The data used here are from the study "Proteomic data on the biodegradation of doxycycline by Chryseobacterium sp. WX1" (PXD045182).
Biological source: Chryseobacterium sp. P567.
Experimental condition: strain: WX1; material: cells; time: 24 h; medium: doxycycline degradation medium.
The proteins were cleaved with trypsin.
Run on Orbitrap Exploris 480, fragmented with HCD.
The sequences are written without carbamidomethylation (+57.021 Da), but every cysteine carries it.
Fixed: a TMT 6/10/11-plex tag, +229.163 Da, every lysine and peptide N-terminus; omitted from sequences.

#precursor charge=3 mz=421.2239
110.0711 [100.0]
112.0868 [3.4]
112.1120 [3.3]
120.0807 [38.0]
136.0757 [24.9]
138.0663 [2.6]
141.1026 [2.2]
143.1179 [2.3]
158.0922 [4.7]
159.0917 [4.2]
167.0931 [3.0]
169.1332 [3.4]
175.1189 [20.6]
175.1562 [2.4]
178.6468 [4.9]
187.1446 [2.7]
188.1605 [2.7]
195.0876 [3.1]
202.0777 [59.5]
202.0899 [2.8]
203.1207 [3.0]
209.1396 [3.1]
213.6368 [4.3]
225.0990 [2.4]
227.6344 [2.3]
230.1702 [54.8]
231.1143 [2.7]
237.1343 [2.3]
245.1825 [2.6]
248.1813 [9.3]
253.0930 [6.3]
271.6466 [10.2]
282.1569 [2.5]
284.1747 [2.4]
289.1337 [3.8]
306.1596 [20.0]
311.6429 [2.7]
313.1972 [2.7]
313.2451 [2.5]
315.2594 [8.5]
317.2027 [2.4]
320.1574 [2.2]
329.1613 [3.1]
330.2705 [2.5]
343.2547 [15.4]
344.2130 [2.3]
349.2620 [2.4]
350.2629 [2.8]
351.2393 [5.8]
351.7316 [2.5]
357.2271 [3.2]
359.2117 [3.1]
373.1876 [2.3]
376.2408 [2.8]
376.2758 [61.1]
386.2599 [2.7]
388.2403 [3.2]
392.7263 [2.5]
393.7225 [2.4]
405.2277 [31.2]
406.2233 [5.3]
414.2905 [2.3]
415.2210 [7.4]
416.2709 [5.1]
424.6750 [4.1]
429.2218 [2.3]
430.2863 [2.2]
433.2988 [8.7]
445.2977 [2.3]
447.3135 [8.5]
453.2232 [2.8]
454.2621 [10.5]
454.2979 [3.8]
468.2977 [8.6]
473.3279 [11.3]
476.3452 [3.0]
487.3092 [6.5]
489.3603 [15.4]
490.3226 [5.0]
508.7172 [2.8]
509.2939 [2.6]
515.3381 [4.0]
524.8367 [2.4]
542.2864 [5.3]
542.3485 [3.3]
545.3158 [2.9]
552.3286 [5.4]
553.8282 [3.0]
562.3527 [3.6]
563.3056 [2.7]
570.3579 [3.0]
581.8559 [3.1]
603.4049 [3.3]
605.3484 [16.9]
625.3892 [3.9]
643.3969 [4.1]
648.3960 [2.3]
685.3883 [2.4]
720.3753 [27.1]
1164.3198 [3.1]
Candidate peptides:
- IFDDHVMR (confidence 99%)
Mods: only the fixed ones
Elemental formula: C53[13C]4H89N14[15N]O15S
Precursor mass error: +0.9 ppm
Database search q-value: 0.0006
Measured neutral mass: 1260.650 Da
Stretches of unproven order: none
Fragment assignments:
  110.0711 imm. H
  230.1702 intact tag
  120.0807 imm. F
  405.2277 y(3)
  720.3753 b(4)
  175.1189 y(1)
  306.1596 y(2)
  605.3484 b(3)
  343.2547 b(1)
  271.6466 y(4)^2
  315.2594 a(1)
  415.2210 precursor-H2O^3
  542.2864 y(4)
  490.3226 b(2)
  158.0922 y(1)-NH3
  289.1337 y(2)-NH3
  112.0868 imm. R-NH3
  329.1613 y(5)^2
  429.2218 b(5)^2
  320.1574 y(5)-H2O^2